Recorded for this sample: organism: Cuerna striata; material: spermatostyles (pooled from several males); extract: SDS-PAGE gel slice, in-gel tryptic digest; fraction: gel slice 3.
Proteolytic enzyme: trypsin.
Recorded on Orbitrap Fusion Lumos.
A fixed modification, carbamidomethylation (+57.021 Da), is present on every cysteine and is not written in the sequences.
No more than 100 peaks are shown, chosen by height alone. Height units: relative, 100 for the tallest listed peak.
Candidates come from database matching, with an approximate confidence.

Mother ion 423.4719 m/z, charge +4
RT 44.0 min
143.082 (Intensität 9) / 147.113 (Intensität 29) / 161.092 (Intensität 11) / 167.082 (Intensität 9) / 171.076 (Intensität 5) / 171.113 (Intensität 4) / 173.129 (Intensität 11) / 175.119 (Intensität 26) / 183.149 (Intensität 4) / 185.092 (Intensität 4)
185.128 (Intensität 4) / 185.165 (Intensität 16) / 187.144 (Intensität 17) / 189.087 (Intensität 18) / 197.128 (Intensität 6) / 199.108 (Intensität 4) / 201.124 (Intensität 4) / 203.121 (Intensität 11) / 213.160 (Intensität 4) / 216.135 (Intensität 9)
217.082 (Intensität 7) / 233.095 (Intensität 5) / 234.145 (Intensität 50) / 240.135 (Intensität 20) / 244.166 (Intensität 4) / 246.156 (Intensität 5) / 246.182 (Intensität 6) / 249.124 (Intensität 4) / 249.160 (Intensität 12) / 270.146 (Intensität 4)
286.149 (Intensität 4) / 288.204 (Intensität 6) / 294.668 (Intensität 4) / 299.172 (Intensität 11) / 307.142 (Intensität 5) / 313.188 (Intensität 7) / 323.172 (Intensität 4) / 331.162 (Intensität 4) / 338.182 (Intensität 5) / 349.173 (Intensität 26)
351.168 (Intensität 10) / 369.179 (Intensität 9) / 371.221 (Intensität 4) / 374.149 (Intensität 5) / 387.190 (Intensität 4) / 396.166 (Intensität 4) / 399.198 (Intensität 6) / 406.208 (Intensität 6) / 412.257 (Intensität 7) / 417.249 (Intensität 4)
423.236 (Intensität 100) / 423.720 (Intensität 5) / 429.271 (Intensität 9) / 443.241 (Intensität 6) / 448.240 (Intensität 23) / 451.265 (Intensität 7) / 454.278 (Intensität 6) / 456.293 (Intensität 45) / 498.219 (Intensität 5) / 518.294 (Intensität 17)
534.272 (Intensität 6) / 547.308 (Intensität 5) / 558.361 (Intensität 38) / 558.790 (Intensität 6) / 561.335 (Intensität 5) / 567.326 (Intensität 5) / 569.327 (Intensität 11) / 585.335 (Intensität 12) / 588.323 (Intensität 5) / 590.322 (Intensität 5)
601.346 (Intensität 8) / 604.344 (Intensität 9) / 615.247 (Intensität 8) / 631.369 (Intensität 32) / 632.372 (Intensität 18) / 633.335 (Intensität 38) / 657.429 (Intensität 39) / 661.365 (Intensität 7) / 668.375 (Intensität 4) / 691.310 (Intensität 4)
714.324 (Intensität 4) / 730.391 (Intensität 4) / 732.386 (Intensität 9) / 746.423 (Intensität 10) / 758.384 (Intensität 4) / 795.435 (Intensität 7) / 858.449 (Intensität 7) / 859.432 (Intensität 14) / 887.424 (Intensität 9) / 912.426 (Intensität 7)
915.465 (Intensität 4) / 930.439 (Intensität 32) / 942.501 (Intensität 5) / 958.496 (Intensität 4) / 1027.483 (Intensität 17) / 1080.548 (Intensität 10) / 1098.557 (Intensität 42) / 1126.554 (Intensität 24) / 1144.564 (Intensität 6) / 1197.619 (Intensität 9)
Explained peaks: 234.145 (y2); 930.439 (b7-H2O); 147.113 (y1); 349.173 (y3); 1126.554 (b9-H2O); 448.240 (y4); 240.135 (b2-H2O); 1027.483 (b8-H2O); 369.179 (b3-H2O); 216.135 (y2-H2O); 1144.564 (b9); 547.308 (y5); 588.323 (y10(2+)); 498.219 (b4-H2O); 331.162 (y3-H2O); 185.092 (b3-H2O(2+)); 387.190 (b3)
Ranked matches:
- EKEEFERPVVVDSK | very high, 99%
Modified residues: none; Molecular formula: C74H119N19O26; Theoretical neutral mass: 1689.8574 Da; Mass error: +0.7 ppm; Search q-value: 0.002; Source protein: Uncharacterized protein (g.20466, A0A1B6F4J5); Precursor neutral mass: 1689.858 Da; Residues whose order the peaks leave open: E1-E3, F5-V9